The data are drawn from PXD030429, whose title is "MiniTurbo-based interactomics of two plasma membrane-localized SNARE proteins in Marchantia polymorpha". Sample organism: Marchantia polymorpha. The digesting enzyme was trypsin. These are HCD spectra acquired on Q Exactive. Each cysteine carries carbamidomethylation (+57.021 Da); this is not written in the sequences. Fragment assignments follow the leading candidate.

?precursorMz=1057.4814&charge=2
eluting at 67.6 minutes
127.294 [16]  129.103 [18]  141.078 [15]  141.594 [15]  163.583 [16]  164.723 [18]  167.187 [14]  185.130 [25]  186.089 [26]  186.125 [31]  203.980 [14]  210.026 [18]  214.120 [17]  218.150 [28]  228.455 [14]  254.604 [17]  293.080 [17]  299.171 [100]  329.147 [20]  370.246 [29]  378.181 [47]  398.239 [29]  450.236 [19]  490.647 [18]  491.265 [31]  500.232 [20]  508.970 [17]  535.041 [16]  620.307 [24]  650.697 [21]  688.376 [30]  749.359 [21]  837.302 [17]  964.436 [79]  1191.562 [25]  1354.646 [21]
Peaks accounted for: y2 at 218.150, y3 at 378.181, y4 at 491.265, y5 at 620.307, y6 at 749.359, y8 at 964.436, y10 at 1191.562, y11 at 1354.646, b2 at 185.130, b3 at 299.171, b4 at 398.239, y1-H2O at 129.103, a4 at 370.246, int(AN) at 186.089, int(NV-CO) at 186.125, int(NV) at 214.120, int(NVD) at 329.147, int(QEEL) at 500.232
Match: IANVDCSYNLSQEELCAK
Confidence in the match: 99%
Alternative assignments: none found
PTMs: only the fixed ones; Chemical formula: C87H140N24O33S2; Precursor error: +1.2 ppm; Share of listed intensity explained: 65%; Cleavages seen: 11 of 17; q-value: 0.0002; Species: Marchantia polymorpha; Stretches of unproven order: I1-A2, D5-S7, N9-L10, S11-Q12, A17-K18